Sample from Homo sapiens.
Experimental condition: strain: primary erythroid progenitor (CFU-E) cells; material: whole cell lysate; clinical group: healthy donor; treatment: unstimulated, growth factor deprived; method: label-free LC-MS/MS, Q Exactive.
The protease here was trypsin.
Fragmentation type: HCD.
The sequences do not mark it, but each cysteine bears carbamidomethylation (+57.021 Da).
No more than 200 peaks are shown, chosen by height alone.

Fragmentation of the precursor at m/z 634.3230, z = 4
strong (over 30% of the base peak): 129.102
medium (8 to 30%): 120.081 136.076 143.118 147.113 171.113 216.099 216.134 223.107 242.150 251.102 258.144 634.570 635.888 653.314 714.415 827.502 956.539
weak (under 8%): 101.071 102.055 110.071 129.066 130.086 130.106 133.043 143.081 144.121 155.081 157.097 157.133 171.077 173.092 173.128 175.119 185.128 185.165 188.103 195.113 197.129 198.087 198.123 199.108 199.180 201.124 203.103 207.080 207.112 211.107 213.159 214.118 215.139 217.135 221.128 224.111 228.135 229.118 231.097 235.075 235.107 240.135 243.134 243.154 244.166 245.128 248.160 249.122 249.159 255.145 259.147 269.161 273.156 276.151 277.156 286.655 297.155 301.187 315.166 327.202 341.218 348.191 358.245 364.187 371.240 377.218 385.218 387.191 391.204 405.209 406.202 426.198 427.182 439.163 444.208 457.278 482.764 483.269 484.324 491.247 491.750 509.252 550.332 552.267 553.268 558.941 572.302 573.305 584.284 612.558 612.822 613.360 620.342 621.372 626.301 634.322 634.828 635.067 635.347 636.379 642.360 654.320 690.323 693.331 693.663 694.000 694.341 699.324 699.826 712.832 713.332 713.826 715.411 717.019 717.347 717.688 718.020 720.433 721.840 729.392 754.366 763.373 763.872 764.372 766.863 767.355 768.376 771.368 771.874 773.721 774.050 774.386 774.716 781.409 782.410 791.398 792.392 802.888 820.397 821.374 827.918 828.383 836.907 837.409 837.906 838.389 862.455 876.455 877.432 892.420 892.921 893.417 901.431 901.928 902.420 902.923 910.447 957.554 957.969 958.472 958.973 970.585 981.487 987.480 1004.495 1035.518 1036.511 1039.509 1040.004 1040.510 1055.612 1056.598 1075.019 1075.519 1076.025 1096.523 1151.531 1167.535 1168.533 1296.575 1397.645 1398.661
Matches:
1. SKGIAYIEFKTEADAEKTFEEK (very strong)
Modifications: none; Formula: C114H176N26O39; Precursor error: +1.6 ppm; Explained intensity: 52%; Bond coverage: 19 of 21; Taxon: Homo sapiens; Observed mass: 2533.263 Da
Peak assignments: imm. E (102.055), imm. F (120.081), y1-H2O+ (129.102), y1-NH3+ (130.086), y1-H2O+ M+1 (130.106), imm. Y (136.076), y1+ (147.113), b2-H2O+ (198.123), b2-NH3+ (199.108), y3++ (203.103), b2+ (216.134), b2+ M+1 (217.135), int. GIA (242.150), int. GIA M+1 (243.154), b3-H2O+ (255.145), y2-H2O+ (258.144), y2-H2O+ M+1 (259.147), b3+ (273.156), y2+ (276.151), y2+ M+1 (277.156), int. IAY (348.191), int. FKT (377.218), y3-H2O+ (387.191), y6++ (391.204), int. DAEK (444.208), b5+ (457.278), y8++ (491.247), y8++ M+1 (491.750), y13+++ (509.252), y4+ (552.267), int. YIEF (553.268), y10++ (584.284), b6+ (620.342), p++++ (634.322), p++++ M+1 (634.570), y5+ (653.314), y5+ M+1 (654.320), y12-H2O++ (690.323), y17+++ (693.331), y17+++ M+1 (693.663), y17+++ M+2 (694.000), y17+++ M+3 (694.341), y12++ (699.324), y12++ M+1 (699.826), y18+++ (717.019), y18+++ M+1 (717.347), y18+++ M+2 (717.688), y18+++ M+3 (718.020), y13-H2O++ (754.366), y13++ (763.373), y13++ M+1 (763.872), y13++ M+2 (764.372), y20+++ (773.721), y20+++ M+1 (774.050), y20+++ M+2 (774.386), y20+++ M+3 (774.716), y6+ (781.409), y6+ M+1 (782.410), y14-NH3++ (828.383), y14++ (836.907), y14++ M+1 (837.409), y14++ M+2 (837.906), b16++ (877.432), y15-H2O++ (892.420), y15-H2O++ M+1 (892.921), y15-H2O++ M+2 (893.417), y15++ (901.431), y15++ M+1 (901.928), y7+ (910.447), y16++ (957.969), y16++ M+1 (958.472), y16++ M+2 (958.973), y8+ (981.487), y17++ (1039.509), y17++ M+1 (1040.004), y17++ M+2 (1040.510), y18++ (1075.019), y18++ M+1 (1075.519), y18++ M+2 (1076.025), y9+ (1096.523), y12+ (1397.645)